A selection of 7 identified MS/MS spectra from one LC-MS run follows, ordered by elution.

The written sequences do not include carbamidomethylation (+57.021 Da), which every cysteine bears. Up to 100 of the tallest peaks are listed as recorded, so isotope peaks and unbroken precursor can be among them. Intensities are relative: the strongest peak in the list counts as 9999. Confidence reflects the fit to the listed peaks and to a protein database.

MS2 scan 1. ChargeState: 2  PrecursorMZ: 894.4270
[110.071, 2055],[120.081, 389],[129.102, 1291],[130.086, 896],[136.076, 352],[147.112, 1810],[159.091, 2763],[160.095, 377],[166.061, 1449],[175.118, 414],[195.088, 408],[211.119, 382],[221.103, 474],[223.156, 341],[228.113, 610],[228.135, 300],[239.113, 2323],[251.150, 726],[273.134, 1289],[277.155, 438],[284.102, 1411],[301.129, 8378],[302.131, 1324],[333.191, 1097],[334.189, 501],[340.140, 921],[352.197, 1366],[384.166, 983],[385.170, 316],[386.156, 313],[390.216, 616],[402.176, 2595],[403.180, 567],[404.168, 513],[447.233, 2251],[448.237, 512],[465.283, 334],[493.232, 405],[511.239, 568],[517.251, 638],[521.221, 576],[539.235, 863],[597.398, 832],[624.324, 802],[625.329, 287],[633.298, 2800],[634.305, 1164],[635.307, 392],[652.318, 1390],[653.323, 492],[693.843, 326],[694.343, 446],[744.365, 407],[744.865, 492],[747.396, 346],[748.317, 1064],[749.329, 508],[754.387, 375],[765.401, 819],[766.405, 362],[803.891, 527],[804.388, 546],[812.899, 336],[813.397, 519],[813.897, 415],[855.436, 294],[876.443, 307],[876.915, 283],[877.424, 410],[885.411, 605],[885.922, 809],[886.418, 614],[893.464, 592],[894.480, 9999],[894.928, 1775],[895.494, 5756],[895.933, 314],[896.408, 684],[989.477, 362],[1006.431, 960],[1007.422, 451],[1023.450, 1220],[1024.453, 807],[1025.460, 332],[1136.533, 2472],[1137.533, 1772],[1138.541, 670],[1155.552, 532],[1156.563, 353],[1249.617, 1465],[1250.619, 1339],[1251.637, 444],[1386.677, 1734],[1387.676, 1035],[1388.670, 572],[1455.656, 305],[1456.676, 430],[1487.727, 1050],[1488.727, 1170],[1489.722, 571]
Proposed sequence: YHTHLLQFDGEGGWK
Estimated probability: 99%
Other contenders: none found
Calculated monoisotopic mass: 1786.8427 Da
Fragment matches: 147.112 = y1, 333.191 = y2, 390.216 = y3, 447.233 = y4, 633.298 = y6, 748.317 = y7, 1023.450 = y9, 1136.533 = y10, 1249.617 = y11, 1386.677 = y12, 693.843 = y12^2, 1487.727 = y13, 744.365 = y13^2, 812.899 = y14^2, 301.129 = b2, 402.176 = b3, 539.235 = b4, 652.318 = b5, 765.401 = b6, 1155.552 = b9, 1455.656 = b13, 129.102 = y1-H2O, 130.086 = y1-NH3, 1006.431 = y9-NH3, 803.891 = y14-H2O^2, 384.166 = b3-H2O, 521.221 = b4-H2O, 747.396 = b6-H2O, 273.134 = a2, 511.239 = a4, 624.324 = a5, 211.119 = int(HT-CO), 221.103 = int(HT-H2O), 223.156 = int(HL-CO), 239.113 = int(HT), 251.150 = int(HL), 334.189 = int(THL-H2O), 352.197 = int(THL), 465.283 = int(THLL), 110.071 = immonium H, 120.081 = immonium F, 136.076 = immonium Y, 159.091 = immonium W, 160.095 = immonium W M+1, 302.131 = b2 M+1, 385.170 = b3-H2O M+1, 403.180 = b3 M+1, 448.237 = y4 M+1, 625.329 = a5 M+1, 634.305 = y6 M+1, 635.307 = y6 M+2, 653.323 = b5 M+1, 694.343 = y12^2 M+1, 744.865 = y13^2 M+1, 766.405 = b6 M+1, 804.388 = y14-H2O^2 M+1, 813.397 = y14^2 M+1, 813.897 = y14^2 M+2, 1024.453 = y9 M+1, 1025.460 = y9 M+2, 1137.533 = y10 M+1, 1138.541 = y10 M+2, 1156.563 = b9 M+1, 1250.619 = y11 M+1, 1387.676 = y12 M+1, 1388.670 = y12 M+2, 1488.727 = y13 M+1, 1489.722 = y13 M+2

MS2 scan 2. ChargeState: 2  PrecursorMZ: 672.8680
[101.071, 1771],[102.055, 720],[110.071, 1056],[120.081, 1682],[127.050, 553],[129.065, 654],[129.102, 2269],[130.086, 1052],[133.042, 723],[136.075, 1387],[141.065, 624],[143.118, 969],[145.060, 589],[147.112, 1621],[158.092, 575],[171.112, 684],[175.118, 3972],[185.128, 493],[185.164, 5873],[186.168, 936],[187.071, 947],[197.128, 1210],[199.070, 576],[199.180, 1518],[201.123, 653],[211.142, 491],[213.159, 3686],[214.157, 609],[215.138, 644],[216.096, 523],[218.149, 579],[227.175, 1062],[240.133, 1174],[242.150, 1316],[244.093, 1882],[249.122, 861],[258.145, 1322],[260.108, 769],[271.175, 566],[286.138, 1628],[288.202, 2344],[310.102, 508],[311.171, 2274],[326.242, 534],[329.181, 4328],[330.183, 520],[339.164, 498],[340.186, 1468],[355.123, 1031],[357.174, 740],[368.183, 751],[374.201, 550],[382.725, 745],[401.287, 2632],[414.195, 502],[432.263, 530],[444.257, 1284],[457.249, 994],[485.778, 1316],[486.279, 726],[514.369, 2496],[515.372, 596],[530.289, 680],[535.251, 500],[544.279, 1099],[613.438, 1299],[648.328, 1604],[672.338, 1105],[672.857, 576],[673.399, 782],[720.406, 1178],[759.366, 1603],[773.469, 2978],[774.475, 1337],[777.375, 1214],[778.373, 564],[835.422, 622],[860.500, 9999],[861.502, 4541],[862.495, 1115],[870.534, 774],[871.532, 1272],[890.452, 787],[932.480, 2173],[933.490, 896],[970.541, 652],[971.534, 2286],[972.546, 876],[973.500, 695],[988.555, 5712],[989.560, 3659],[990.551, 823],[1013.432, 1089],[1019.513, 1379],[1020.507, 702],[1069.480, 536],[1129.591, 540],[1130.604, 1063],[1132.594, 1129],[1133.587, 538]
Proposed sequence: AN(deam)GLQSCVIIIR
Estimated probability: 99%
Other contenders: none found
Calculated monoisotopic mass: 1343.7231 Da
Fragment matches: 175.118 = y1, 288.202 = y2, 401.287 = y3, 514.369 = y4, 613.438 = y5, 773.469 = y6, 860.500 = y7, 988.555 = y8, 187.071 = b2, 244.093 = b3, 357.174 = b4, 158.092 = y1-NH3, 271.175 = y2-NH3, 970.541 = y8-H2O, 971.534 = y8-NH3, 485.778 = y8-H2O^2, 339.164 = b4-H2O, 216.096 = a3, 329.181 = a4, 286.138 = int(N(deam)GL), 326.242 = int(VII), 414.195 = int(N(deam)GLQ), 101.071 = immonium Q, 133.042 = immonium C(cam), 330.183 = a4 M+1, 486.279 = y8-H2O^2 M+1, 515.372 = y4 M+1, 774.475 = y6 M+1, 861.502 = y7 M+1, 972.546 = y8-NH3 M+1, 989.560 = y8 M+1

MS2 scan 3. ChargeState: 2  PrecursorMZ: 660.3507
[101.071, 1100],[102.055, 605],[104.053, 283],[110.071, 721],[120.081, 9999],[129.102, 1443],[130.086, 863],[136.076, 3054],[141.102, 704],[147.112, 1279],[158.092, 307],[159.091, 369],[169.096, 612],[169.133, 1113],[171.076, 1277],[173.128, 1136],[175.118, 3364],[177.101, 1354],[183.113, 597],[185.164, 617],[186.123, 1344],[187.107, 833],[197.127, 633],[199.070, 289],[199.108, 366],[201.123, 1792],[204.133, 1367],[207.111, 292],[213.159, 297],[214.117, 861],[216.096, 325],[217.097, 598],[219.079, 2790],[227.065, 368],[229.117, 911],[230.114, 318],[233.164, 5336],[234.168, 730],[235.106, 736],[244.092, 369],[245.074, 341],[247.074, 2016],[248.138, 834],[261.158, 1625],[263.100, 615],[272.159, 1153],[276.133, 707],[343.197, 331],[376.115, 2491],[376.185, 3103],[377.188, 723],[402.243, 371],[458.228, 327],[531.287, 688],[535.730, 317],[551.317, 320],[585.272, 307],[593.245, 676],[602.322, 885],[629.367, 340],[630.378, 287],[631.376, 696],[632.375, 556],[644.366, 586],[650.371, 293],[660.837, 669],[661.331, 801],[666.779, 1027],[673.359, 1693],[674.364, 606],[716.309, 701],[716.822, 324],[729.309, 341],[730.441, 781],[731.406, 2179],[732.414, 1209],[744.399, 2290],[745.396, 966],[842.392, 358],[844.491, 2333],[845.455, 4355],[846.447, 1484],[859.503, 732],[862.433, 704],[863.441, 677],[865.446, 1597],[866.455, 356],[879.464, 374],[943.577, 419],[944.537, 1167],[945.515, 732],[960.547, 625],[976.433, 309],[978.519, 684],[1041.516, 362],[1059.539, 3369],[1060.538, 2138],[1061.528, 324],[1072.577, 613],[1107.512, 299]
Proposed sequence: FIDVTAAAENIR
Estimated probability: 99%
Other contenders: none found
Calculated monoisotopic mass: 1318.6881 Da
Fragment matches: 175.118 = y1, 402.243 = y3, 531.287 = y4, 602.322 = y5, 673.359 = y6, 744.399 = y7, 1059.539 = y10, 261.158 = b2, 376.185 = b3, 158.092 = y1-NH3, 233.164 = a2, 214.117 = int(AAA), 272.159 = int(VTA), 343.197 = int(VTAA), 102.055 = immonium E, 120.081 = immonium F, 234.168 = a2 M+1, 377.188 = b3 M+1, 674.364 = y6 M+1, 745.396 = y7 M+1, 1060.538 = y10 M+1

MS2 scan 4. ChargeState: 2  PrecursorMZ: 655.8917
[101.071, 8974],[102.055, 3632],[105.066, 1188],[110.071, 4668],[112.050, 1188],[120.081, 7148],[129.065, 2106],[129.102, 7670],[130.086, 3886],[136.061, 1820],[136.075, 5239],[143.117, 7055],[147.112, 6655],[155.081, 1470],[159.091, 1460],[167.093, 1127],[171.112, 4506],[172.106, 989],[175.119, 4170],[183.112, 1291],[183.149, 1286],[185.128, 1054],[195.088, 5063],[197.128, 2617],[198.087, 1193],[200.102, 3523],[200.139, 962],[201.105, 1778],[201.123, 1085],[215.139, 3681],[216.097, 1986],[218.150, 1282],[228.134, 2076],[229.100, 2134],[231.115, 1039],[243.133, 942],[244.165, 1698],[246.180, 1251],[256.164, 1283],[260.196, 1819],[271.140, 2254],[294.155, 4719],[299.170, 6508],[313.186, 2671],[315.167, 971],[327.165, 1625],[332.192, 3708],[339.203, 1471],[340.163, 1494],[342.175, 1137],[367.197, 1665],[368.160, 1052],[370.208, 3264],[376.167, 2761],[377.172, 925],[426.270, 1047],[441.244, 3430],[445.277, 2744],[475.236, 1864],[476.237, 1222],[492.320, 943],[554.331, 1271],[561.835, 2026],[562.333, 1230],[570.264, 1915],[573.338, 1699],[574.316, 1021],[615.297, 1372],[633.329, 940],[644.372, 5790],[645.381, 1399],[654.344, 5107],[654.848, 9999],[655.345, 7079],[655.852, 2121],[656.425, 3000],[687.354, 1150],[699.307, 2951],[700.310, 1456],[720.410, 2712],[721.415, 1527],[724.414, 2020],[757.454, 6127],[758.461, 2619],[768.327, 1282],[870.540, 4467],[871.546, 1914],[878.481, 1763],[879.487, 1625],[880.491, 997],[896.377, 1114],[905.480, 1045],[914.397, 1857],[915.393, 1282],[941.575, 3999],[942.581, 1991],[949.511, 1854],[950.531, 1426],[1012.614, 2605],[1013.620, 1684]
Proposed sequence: AVQAAILAQLNAK
Estimated probability: 99%
Other contenders: none found
Calculated monoisotopic mass: 1309.7718 Da
Fragment matches: 147.112 = y1, 218.150 = y2, 332.192 = y3, 445.277 = y4, 573.338 = y5, 644.372 = y6, 757.454 = y7, 870.540 = y8, 941.575 = y9, 1012.614 = y10, 171.112 = b2, 299.170 = b3, 370.208 = b4, 441.244 = b5, 554.331 = b6, 129.102 = y1-H2O, 130.086 = y1-NH3, 200.139 = y2-H2O, 201.123 = y2-NH3, 315.167 = y3-NH3, 143.117 = a2, 256.164 = int(AAI), 271.140 = int(QAA), 313.186 = int(LAQ), 426.270 = int(ILAQ), 101.071 = immonium Q, 645.381 = y6 M+1, 758.461 = y7 M+1, 871.546 = y8 M+1, 942.581 = y9 M+1, 1013.620 = y10 M+1

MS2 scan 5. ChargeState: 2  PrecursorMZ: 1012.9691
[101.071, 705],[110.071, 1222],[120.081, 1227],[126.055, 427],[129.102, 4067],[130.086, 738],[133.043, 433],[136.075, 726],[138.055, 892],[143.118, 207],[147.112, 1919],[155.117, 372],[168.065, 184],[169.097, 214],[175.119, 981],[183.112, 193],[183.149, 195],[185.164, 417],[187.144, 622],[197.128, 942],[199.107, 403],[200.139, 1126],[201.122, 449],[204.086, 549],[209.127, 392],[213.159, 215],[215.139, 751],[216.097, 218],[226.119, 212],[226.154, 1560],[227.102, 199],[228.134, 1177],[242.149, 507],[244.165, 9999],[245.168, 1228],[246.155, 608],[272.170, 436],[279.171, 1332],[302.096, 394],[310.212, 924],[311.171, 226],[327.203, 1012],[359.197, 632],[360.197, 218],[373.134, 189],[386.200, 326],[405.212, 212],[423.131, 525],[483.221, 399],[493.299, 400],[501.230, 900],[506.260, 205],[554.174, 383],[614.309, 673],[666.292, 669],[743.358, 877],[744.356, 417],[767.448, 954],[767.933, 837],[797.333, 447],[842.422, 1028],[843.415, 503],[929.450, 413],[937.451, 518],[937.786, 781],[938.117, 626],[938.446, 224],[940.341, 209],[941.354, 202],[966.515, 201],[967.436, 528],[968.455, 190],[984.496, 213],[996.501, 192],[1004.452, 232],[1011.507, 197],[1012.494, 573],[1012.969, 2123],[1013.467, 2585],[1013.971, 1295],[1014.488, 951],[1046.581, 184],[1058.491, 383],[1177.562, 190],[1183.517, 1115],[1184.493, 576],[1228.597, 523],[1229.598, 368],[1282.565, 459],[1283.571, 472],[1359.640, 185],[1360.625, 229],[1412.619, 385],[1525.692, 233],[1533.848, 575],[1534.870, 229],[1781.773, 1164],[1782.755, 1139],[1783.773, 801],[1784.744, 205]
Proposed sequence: KAGEDLEVSEGLMCFDPK
Estimated probability: 99%
Other contenders: none found
Calculated monoisotopic mass: 2023.9231 Da
Fragment matches: 147.112 = y1, 244.165 = y2, 359.197 = y3, 506.260 = y4, 666.292 = y5, 797.333 = y6, 967.436 = y8, 1183.517 = y10, 1282.565 = y11, 200.139 = b2, 386.200 = b4, 501.230 = b5, 614.309 = b6, 743.358 = b7, 842.422 = b8, 929.450 = b9, 1058.491 = b10, 1228.597 = b12, 1359.640 = b13, 1781.773 = b16, 129.102 = y1-H2O, 130.086 = y1-NH3, 226.154 = y2-H2O, 183.112 = b2-NH3, 483.221 = b5-H2O, 1004.452 = precursor-NH3^2, 1012.969 = precursor^2, 302.096 = int(GED), 373.134 = int(AGED), 423.131 = int(CFD), 554.174 = int(MCFD), 120.081 = immonium F, 133.043 = immonium C(cam), 245.168 = y2 M+1, 744.356 = b7 M+1, 1013.467 = precursor^2 M+1, 1013.971 = precursor^2 M+2, 1229.598 = b12 M+1, 1283.571 = y11 M+1

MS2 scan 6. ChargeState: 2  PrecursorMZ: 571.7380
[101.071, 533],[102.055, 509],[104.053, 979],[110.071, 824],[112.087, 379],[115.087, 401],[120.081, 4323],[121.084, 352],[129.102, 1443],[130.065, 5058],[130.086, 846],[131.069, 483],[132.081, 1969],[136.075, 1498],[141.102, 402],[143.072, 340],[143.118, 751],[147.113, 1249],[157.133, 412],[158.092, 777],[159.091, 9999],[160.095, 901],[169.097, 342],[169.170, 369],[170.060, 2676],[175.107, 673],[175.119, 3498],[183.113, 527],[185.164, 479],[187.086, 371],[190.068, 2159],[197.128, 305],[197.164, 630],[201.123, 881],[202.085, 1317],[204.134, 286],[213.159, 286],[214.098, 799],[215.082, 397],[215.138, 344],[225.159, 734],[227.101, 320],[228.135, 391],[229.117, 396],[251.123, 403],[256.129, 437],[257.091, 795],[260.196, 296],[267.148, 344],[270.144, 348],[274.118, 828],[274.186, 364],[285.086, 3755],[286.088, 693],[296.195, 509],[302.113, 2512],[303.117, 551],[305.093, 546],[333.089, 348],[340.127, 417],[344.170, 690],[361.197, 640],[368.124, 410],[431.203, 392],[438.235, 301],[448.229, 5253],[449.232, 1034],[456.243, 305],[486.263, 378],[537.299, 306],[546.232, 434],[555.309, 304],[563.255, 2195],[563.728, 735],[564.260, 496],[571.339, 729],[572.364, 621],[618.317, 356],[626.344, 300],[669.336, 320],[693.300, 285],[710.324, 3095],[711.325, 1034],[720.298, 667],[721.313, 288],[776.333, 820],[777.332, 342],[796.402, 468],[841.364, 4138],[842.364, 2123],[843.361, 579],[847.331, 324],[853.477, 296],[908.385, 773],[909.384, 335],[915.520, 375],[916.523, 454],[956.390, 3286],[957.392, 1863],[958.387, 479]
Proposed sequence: WDMFDSWR
Estimated probability: 99%
Other contenders: none found
Calculated monoisotopic mass: 1141.4651 Da
Fragment matches: 175.119 = y1, 361.197 = y2, 448.229 = y3, 563.255 = y4, 710.324 = y5, 841.364 = y6, 956.390 = y7, 302.113 = b2, 158.092 = y1-NH3, 344.170 = y2-NH3, 431.203 = y3-NH3, 546.232 = y4-NH3, 693.300 = y5-NH3, 274.118 = a2, 104.053 = immonium M, 112.087 = immonium R-NH3, 120.081 = immonium F, 159.091 = immonium W, 121.084 = immonium F M+1, 160.095 = immonium W M+1, 303.117 = b2 M+1, 449.232 = y3 M+1, 564.260 = y4 M+1, 711.325 = y5 M+1, 842.364 = y6 M+1, 843.361 = y6 M+2, 957.392 = y7 M+1, 958.387 = y7 M+2

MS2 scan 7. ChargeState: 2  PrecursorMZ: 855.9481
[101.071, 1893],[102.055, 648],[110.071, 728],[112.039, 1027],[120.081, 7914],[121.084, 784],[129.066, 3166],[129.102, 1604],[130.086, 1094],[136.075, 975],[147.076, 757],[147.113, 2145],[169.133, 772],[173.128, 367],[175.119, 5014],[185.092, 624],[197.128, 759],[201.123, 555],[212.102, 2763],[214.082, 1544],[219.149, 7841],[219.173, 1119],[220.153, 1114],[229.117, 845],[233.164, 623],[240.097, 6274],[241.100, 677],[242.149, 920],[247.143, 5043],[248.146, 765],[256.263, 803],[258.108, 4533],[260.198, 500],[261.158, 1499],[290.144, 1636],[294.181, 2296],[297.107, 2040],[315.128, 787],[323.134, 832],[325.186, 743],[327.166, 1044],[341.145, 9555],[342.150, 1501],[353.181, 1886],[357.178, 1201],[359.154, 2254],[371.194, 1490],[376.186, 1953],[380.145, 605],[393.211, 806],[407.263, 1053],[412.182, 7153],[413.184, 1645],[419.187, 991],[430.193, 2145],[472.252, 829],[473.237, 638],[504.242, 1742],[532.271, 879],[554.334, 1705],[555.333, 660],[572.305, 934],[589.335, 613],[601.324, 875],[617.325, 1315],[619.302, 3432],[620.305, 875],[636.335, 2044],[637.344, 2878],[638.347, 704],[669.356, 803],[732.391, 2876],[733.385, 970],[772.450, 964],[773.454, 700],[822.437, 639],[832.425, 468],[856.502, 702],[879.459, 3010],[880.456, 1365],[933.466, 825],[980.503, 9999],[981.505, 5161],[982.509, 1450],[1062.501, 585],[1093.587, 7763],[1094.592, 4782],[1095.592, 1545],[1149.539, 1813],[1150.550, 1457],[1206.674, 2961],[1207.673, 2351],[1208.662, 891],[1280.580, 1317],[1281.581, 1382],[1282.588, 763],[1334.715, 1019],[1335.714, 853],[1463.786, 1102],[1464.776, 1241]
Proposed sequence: FVEQLITFLSLEDR selected as M+1
Estimated probability: 90%
Other contenders: none found
Calculated monoisotopic mass: 1708.9036 Da
Fragment matches: 175.119 = y1, 290.144 = y2, 419.187 = y3, 532.271 = y4, 619.302 = y5, 732.391 = y6, 879.459 = y7, 980.503 = y8, 1093.587 = y9, 1206.674 = y10, 1334.715 = y11, 1463.786 = y12, 247.143 = b2, 376.186 = b3, 504.242 = b4, 617.325 = b5, 219.149 = a2, 589.335 = a5, 173.128 = int(LS-CO), 201.123 = int(LS), 229.117 = int(VE), 233.164 = int(FL-CO), 240.097 = int(EQ-H2O), 242.149 = int(QL), 258.108 = int(EQ), 261.158 = int(FL), 353.181 = int(EQL-H2O), 357.178 = int(VEQ), 371.194 = int(EQL), 101.071 = immonium Q, 102.055 = immonium E, 120.081 = immonium F, 121.084 = immonium F M+1, 220.153 = a2 M+1, 241.100 = int(EQ-H2O) M+1, 248.146 = b2 M+1, 620.305 = y5 M+1, 880.456 = y7 M+1, 981.505 = y8 M+1, 982.509 = y8 M+2, 1094.592 = y9 M+1, 1095.592 = y9 M+2, 1207.673 = y10 M+1, 1335.714 = y11 M+1

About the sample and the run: The sample was obtained from Homo sapiens. Conditions of this sample: run type: fraction series; strain: HCCLM3; material: cells; health: hepatocellular carcinoma; method: Q Exactive, data-dependent LC-MS/MS. Dissociation method: HCD.